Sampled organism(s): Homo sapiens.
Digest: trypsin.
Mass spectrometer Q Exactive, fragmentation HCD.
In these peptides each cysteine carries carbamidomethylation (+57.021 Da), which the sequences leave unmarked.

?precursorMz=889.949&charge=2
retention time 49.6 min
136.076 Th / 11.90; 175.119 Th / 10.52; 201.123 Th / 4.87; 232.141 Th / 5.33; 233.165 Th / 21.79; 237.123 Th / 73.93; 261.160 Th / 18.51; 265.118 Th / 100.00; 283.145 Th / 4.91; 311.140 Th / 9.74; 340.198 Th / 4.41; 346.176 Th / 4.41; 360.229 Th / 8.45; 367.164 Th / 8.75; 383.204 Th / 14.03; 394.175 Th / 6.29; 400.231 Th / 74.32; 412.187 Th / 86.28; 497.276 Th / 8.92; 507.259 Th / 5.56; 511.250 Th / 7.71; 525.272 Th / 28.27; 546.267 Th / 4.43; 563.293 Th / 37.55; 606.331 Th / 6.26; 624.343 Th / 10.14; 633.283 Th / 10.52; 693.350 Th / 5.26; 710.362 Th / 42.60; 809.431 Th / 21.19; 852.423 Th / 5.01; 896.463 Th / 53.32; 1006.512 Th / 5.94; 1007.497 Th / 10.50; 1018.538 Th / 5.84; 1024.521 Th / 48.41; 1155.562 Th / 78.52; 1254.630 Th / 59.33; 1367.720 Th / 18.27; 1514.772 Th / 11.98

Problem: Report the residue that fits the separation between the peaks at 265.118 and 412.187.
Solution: The peaks are 147.069 apart, matching phenylalanine (F) with residue mass 147.068.

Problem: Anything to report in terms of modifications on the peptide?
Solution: Modifications to report: none.

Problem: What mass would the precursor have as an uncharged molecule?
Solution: M = (m/z − 1.00728) × 2 = 1777.883 Da.

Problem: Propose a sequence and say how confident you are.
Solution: TYFIVMQSVFYPAGR, probability 99%

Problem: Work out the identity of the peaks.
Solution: 136.076 [imm Y] | 175.119 [y1] | 232.141 [y2] | 233.165 [int. FI-CO] | 237.123 [a2] | 261.160 [int. FI] | 265.118 [b2] | 283.145 [int. YF-CO] | 311.140 [int. YF] | 360.229 [int. FIV] | 383.204 [y4-NH3] | 394.175 [b3-H2O] | 400.231 [y4] | 412.187 [b3] | 497.276 [a4] | 507.259 [b4-H2O] | 525.272 [b4] | 546.267 [y5-NH3] | 563.293 [y5] | 606.331 [b5-H2O] | 624.343 [b5] | 710.362 [y6] | 809.431 [y7] | 896.463 [y8] | 1006.512 [y9-H2O] | 1007.497 [y9-NH3] | 1024.521 [y9] | 1155.562 [y10] | 1254.630 [y11] | 1367.720 [y12] | 1514.772 [y13]